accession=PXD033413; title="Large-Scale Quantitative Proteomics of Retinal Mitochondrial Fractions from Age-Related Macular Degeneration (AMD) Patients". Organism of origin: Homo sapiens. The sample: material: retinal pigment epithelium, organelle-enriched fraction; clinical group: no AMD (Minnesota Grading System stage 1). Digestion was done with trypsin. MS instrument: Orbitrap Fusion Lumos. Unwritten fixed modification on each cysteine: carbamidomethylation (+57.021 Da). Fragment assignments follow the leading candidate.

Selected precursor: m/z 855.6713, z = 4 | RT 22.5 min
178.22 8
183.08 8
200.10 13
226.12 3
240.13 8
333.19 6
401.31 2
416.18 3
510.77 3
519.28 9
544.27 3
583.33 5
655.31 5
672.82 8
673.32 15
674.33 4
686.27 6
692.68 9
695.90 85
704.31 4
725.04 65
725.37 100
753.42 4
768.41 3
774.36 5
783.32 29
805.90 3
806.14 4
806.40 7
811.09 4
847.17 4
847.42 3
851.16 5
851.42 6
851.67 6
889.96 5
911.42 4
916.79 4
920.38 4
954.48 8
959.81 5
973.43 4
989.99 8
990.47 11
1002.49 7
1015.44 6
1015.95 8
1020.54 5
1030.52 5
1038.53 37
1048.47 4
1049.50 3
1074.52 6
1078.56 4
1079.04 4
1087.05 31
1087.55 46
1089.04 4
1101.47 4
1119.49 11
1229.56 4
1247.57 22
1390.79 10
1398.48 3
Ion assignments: y3 at 333.19, y9(2+) at 519.28, y10(2+) at 583.33, y12 at 1390.79, y12(2+) at 695.90, y13(2+) at 753.42, y16(2+) at 889.96, y17(2+) at 954.48, y18(2+) at 989.99, y19(2+) at 1038.53, y19(3+) at 692.68, y20(2+) at 1087.05, y20(3+) at 725.04, b2 at 200.10, b4 at 416.18, b5 at 544.27, b6 at 673.32, b7 at 774.36, b10 at 1119.49, b11 at 1247.57, b12(2+) at 672.82, b19(2+) at 1015.44, y9-NH3(2+) at 510.77, b2-NH3 at 183.08, b6-H2O at 655.31, b10-H2O at 1101.47, b11-H2O at 1229.56, precursor-H2O(4+) at 851.16, precursor-NH3(4+) at 851.42, PQ internal at 226.12, y20(3+) M+1 at 725.37, precursor-NH3(4+) M+1 at 851.67, b19(2+) M+1 at 1015.95, y20(2+) M+1 at 1087.55
Candidates:
1. AQTDKETSEEKPPAEGSEDPKKPPRPQEGTR, 99%
Modified residues: none
Chemical formula: C142H231N43O55
Calculated mass: 3418.6601 Da
Matched intensity: 77%
Protein match: Testis-expressed protein 2 (TEX2, Q8IWB9)
Residues: 649-679
Stretches of unproven order: A1-Q2, T3-D4, S8-E10, G16-E18, P20-K21, P23-E28, G29-R31